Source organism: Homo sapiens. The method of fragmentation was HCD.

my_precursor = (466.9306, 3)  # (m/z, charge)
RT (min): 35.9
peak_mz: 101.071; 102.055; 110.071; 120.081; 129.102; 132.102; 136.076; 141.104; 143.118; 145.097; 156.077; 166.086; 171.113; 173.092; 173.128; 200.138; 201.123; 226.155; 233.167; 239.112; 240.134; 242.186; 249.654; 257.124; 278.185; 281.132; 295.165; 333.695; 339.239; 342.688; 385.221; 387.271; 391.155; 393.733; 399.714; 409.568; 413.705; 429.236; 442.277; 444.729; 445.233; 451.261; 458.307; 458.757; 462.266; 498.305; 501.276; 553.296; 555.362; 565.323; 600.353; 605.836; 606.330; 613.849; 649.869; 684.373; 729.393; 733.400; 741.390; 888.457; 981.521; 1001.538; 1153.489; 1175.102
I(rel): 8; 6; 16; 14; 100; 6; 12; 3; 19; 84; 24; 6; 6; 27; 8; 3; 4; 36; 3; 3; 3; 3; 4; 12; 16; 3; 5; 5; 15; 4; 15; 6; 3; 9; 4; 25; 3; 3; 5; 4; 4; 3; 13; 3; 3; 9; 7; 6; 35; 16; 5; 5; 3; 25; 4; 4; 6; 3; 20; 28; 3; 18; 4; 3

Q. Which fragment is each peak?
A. {"145.097": "a2", "226.155": "internal-PK", "888.457": "y8", "173.092": "b2", "409.568": "y11+++", "613.849": "y11++", "156.077": "y1", "741.390": "y7", "1001.538": "y9", "565.323": "y10++", "110.071": "immonium H", "339.239": "internal-PKI", "385.221": "y3", "120.081": "immonium F", "257.124": "y2", "498.305": "y4", "501.276": "y9++", "102.055": "immonium E", "600.353": "internal-PKIFGG", "249.654": "y4++", "445.233": "y8++ iso1", "684.373": "y6", "444.729": "y8++", "342.688": "y6++", "242.186": "internal-KI", "239.112": "y2-H2O"}

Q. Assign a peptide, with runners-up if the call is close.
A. TAPKIFGGEIKTH
Match probability: 99%